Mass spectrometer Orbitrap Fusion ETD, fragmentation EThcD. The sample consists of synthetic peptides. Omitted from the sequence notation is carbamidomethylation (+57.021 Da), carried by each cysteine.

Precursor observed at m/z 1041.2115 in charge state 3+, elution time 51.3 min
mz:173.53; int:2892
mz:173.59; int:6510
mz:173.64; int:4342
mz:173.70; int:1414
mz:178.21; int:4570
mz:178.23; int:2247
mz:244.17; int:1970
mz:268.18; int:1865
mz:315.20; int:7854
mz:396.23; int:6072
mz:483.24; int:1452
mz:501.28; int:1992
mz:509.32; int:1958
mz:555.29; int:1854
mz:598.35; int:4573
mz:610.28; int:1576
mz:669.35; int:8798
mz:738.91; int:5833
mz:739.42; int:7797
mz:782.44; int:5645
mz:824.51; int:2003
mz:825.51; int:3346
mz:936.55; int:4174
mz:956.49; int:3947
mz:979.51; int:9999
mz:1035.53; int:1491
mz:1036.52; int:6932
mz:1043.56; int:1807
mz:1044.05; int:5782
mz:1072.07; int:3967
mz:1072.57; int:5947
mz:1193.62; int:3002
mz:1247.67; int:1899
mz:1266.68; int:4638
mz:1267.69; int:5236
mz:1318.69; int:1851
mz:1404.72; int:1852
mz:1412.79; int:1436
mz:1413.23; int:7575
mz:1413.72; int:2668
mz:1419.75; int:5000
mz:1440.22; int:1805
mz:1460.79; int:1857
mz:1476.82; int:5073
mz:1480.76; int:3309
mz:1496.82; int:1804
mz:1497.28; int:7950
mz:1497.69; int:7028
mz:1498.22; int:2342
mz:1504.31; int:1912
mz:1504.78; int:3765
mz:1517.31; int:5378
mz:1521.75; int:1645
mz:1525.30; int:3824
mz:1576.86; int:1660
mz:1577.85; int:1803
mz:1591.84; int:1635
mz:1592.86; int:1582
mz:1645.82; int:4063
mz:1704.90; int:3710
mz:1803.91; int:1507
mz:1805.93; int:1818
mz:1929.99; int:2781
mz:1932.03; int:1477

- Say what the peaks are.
  244.17: y2 | 268.18: c2 | 315.20: y3 | 396.23: c3 | 501.28: y4 | 509.32: c4 | 598.35: z5 | 610.28: int(PPATQD) | 669.35: c5 | 738.91: y13(2+) | 782.44: c6 | 824.51: y7 | 936.55: z8 | 979.51: b8 | 1035.53: z19(2+) | 1036.52: b9 | 1043.56: y19(2+) | 1072.07: y20(2+) | 1072.57: y20(2+) iso1 | 1247.67: c11 | 1266.68: y11 | 1267.69: y11 iso1 | 1318.69: c12 | 1419.75: c13 | 1460.79: z13 | 1476.82: y13 | 1591.84: y14 | 1645.82: b15 | 1704.90: z15+1 | 1803.91: y16-17 | 1929.99: c18

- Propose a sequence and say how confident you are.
  HLQLCLDVGPPATQDPLGEQQPILWAPK
Confidence: 99%

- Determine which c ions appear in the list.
  c2, c3, c4, c5, c6, c11, c12, c13 and c18.

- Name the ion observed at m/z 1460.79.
  m/z 1460.79 corresponds to z13, i.e. the last 13 residues (PLGEQQPILWAPK), charge 1+.

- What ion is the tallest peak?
  The ion b8 gives the peak at m/z 979.51; it corresponds to the first 8 residues (HLQLCLDV), charge 1+.